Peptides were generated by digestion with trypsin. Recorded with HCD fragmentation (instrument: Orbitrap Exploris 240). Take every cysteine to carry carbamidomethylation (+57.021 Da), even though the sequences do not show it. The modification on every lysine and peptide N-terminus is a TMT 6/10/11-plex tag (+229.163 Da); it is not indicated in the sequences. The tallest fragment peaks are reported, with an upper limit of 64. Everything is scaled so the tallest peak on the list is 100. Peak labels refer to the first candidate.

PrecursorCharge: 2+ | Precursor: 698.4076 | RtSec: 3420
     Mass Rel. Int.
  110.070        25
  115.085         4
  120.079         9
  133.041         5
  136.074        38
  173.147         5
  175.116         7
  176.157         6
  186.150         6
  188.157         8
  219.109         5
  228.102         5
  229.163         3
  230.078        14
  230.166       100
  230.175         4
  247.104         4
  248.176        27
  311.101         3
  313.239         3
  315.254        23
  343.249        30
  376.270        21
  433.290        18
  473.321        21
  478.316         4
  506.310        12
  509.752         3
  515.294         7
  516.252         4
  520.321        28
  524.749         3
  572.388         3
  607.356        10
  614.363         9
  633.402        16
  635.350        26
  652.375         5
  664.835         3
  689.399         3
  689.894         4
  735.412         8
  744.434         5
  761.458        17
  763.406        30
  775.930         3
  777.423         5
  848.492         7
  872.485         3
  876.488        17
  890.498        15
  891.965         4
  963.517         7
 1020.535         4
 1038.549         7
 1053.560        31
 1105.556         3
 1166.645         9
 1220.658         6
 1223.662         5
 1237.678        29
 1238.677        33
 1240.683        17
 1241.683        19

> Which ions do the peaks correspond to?
376.270: y1
433.290: y2
520.321: y3
633.402: y4
761.458: y5
890.498: y6
1053.560: y7
343.249: b1
506.310: b2
635.350: b3
763.406: b4
876.488: b5
963.517: b6
1020.535: b7
744.434: y5-17
872.485: y6-18
315.254: a1
478.316: a2
607.356: a3
735.412: a4
848.492: a5
689.399: precursor-18^2+
689.894: precursor-17^2+
136.074: immonium Y
230.166: intact tag

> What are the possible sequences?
{"LYEQLSGK": "99%"}

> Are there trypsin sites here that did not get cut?
Zero missed sites.